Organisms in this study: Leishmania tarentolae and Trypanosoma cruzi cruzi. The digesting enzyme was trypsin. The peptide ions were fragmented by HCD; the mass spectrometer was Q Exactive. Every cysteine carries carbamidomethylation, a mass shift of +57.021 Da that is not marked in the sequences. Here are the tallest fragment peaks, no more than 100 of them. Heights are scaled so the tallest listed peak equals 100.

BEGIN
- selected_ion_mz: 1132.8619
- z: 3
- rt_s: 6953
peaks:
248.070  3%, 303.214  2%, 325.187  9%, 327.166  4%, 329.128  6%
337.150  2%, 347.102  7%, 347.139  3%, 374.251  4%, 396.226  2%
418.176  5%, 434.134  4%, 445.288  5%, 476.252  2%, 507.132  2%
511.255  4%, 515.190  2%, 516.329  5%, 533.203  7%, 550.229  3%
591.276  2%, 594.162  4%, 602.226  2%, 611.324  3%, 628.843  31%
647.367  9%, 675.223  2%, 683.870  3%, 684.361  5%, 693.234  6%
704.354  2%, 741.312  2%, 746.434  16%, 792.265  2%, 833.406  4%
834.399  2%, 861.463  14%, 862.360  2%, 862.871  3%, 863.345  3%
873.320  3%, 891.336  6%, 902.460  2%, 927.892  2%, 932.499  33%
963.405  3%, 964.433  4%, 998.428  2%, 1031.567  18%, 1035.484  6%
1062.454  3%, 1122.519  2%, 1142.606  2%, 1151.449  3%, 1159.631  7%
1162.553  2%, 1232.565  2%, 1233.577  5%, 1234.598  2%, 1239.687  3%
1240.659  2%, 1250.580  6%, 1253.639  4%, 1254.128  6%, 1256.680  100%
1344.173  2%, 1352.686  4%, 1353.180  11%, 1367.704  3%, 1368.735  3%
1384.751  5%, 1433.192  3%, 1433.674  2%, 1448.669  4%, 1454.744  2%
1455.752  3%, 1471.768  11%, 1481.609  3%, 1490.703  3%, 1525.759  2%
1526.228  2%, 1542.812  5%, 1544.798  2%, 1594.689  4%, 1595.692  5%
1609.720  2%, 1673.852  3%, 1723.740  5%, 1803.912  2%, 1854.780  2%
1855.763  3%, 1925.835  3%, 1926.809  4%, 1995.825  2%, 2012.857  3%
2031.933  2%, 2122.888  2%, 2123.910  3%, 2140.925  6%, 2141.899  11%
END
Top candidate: VSCADCPTPYSKDIEMASQPQVADVMAAAKR
Est. probability: 0.99
Modifications: only the fixed ones | Elemental formula: C141H230N40O49S4 | Theoretical neutral mass: 3395.5618 Da | Error: +0.6 ppm | Intensity explained: 77% | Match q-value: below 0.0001 | Order not shown by the fragments: V1-C3, P7-T8, P9-Y10, S11-D13, K30-R31
Assigned peaks: 303.214 -> y2, 374.251 -> y3, 445.288 -> y4, 516.329 -> y5, 647.367 -> y6, 746.434 -> y7, 861.463 -> y8, 932.499 -> y9, 1031.567 -> y10, 1159.631 -> y11, 1256.680 -> y12, 628.843 -> y12(2+), 1384.751 -> y13, 1471.768 -> y14, 1542.812 -> y15, 1673.852 -> y16, 1253.639 -> y23(2+), 1352.686 -> y25(2+), 347.139 -> b3, 418.176 -> b4, 533.203 -> b5, 693.234 -> b6, 891.336 -> b8, 1151.449 -> b10, 1481.609 -> b13, 741.312 -> b13(2+), 1594.689 -> b14, 1723.740 -> b15, 1854.780 -> b16, 927.892 -> b16(2+), 963.405 -> b17(2+), 2012.857 -> b18, 2140.925 -> b19, 1142.606 -> y11-17, 1367.704 -> y13-17, 683.870 -> y13-18(2+), 684.361 -> y13-17(2+), 1454.744 -> y14-17, 1344.173 -> y25-17(2+), 329.128 -> b3-18, 515.190 -> b5-18, 675.223 -> b6-18, 873.320 -> b8-18, 1995.825 -> b18-17, 2122.888 -> b19-18, 1062.454 -> b19-17(2+), 863.345 -> a8, 248.070 -> int(SC), 325.187 -> int(PQV), 347.102 -> int(CAD), 396.226 -> int(PQVA), 434.134 -> int(SCAD), 476.252 -> int(PYSK), 507.132 -> int(CADC), 511.255 -> int(PQVAD), 591.276 -> int(PYSKD), 1353.180 -> y25(2+) isotope, 1455.752 -> y14-17 isotope, 1595.692 -> b14 isotope